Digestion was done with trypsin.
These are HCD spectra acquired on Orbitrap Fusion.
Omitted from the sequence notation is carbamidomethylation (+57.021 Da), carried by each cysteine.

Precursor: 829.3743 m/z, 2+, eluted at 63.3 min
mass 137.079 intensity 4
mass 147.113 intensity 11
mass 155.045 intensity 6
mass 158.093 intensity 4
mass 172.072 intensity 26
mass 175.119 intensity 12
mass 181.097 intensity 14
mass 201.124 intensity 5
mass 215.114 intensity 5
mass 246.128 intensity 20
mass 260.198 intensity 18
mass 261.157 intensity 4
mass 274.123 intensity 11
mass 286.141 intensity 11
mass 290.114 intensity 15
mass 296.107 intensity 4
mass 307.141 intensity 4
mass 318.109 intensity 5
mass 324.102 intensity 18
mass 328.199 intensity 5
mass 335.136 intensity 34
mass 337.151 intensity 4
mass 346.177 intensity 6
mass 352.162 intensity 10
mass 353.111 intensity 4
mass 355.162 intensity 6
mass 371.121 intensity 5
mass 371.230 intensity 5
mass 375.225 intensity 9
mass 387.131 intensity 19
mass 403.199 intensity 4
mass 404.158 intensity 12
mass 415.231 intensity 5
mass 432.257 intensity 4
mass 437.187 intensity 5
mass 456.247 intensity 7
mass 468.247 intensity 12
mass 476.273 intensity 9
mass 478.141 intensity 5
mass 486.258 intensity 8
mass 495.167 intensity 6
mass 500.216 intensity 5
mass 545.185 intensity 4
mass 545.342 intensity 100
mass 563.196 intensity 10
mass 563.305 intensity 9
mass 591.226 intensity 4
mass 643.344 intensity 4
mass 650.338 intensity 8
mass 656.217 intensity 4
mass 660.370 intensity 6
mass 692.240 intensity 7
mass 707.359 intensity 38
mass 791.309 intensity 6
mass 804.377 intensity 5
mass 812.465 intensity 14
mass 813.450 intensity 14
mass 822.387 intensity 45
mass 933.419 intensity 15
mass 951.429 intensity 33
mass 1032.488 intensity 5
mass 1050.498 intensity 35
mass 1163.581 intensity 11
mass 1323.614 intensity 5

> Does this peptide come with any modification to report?
Yes, deamidation on N8.

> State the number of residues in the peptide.
The peptide has 15 residues.

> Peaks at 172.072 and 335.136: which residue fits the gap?
Subtraction gives 163.064, which matches the residue mass of tyrosine (Y) (163.063).

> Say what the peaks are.
147.113,y1 +K
260.198,y2 +L
375.225,y3 +D
476.273,y4 +T
563.305,y5 +S
650.338,y6 +S
707.359,y7 +G
822.387,y8 +N(+0.98)
951.429,y9 +E
1050.498,y10 +V
1163.581,y11 +I
1323.614,y12 +C
172.072,b2 +GN
335.136,b3 +Y
495.167,b4 +C
804.377,y8-H2O
933.419,y9-H2O
1032.488,y10-H2O
155.045,b2-NH3
318.109,b3-NH3
478.141,b4-NH3
591.226,b5-NH3
307.141,a3
246.128,int. CI-CO
274.123,int. CI
296.107,int. YC-CO
324.102,int. YC
437.187,int. YCI

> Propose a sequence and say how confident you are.
GNYCIVEN(+0.98)GSSTDLK 99%

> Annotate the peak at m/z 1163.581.
mz=1163.581; ion=y11; description=the last 11 residues (IVENGSSTDLK), charge 1+

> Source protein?
Lipoprotein (HMPREF0397_0201, D5RAG6), residues 98 to 112.

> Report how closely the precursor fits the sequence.
Theory gives m/z 829.3723; the error is then +2.4 ppm.